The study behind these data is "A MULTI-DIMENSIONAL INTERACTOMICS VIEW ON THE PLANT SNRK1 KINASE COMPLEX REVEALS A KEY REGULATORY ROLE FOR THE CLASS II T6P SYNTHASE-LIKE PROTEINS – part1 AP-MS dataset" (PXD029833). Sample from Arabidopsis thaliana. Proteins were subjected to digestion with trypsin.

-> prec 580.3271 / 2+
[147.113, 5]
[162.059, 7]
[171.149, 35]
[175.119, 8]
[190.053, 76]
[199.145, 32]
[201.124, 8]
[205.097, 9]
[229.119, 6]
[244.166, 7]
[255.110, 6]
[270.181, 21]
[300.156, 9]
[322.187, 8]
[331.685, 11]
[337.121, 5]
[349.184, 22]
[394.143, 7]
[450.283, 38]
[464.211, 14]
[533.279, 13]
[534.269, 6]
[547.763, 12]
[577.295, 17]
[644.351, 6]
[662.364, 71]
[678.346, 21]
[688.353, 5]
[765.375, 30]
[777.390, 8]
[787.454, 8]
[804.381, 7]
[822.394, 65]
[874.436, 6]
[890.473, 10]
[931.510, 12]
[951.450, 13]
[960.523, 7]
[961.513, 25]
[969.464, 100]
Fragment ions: 147.11 is y1; 450.28 is y3; 662.36 is y5; 331.69 is y5++; 777.39 is y6; 890.47 is y7; 961.51 is y8; 199.15 is b2; 270.18 is b3; 171.15 is a2; 300.16 is int. ALD
Peptide candidates:
* VVALDPN[+0.9840]FRK (secure)
Modifications: deamidation on N7
Calculated monoisotopic mass: 1158.6397 Da
Cleavages seen: 6 of 9
Taxon: Arabidopsis thaliana